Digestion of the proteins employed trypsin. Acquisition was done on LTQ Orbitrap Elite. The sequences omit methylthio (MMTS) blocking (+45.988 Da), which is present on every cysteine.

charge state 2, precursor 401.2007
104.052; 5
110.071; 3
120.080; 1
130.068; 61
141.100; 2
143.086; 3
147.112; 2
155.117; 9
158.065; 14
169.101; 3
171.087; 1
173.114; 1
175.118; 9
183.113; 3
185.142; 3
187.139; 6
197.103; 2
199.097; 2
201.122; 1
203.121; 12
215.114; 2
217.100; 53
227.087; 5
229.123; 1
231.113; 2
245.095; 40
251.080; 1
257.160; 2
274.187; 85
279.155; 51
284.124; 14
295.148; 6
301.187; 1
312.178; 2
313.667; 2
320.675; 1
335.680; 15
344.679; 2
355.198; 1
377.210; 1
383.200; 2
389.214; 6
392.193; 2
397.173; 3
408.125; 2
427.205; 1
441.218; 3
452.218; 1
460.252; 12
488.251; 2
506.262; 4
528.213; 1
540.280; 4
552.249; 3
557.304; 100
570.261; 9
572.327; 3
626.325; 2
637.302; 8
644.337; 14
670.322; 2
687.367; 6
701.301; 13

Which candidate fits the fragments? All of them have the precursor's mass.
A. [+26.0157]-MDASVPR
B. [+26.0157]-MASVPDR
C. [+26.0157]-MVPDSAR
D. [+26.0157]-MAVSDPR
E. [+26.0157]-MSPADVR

E

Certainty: 85%
Fragment assignments: 104.052 [imm(M)]; 130.068 [a1]; 158.065 [b1]; 175.118 [y1]; 217.100 [a2]; 227.087 [b2-18]; 245.095 [b2]; 257.160 [y2-17]; 274.187 [y2]; 279.155 [y5^2]; 284.124 [internal PAD]; 313.667 [y6-18^2]; 389.214 [y3]; 392.193 [precursor-18^2]; 460.252 [y4]; 528.213 [b5]; 540.280 [y5-17]; 557.304 [y5]; 626.325 [y6-18]; 644.337 [y6]